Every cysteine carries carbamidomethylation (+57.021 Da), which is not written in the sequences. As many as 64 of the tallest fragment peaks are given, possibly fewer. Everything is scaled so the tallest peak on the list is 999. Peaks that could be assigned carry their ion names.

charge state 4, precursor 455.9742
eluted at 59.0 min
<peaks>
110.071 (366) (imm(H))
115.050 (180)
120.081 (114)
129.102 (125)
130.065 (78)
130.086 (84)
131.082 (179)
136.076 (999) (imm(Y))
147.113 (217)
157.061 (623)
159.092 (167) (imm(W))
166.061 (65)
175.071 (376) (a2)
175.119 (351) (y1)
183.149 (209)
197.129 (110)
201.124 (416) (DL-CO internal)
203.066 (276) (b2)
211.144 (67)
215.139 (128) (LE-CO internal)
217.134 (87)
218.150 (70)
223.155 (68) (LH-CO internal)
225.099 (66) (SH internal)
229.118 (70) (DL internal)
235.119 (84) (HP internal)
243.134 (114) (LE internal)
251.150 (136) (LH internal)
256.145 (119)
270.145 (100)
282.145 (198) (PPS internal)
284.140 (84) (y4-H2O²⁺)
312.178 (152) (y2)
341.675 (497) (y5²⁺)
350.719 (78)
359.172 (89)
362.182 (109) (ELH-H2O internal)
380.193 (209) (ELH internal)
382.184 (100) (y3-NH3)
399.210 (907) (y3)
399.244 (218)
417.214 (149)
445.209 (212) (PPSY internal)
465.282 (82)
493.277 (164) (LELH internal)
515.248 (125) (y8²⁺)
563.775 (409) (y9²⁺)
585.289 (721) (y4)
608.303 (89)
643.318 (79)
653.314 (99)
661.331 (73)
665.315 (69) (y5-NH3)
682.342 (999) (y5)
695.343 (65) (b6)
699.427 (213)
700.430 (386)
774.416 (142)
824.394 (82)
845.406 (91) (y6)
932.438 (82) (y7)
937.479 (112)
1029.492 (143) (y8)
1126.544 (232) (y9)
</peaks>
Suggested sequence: SDLELHPPSYPWSHR 0.99
Modifications: none; Molecular formula: C83H117N23O24; Share of listed intensity explained: 68%; Cleavages seen: 10 of 14; Species: Homo sapiens; Precursor neutral mass: 1819.868 Da

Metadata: The sample was obtained from Homo sapiens. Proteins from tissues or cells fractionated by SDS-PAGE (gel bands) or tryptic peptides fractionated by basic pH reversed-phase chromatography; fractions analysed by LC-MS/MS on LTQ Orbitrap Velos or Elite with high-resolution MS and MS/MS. Sample conditions: clinical group: histologically normal; time: adult; material: rectum; extract: SDS-PAGE gel protein fractionation; method: gel fractionation, LTQ Orbitrap Elite; fraction: 19. Fragmentation by HCD.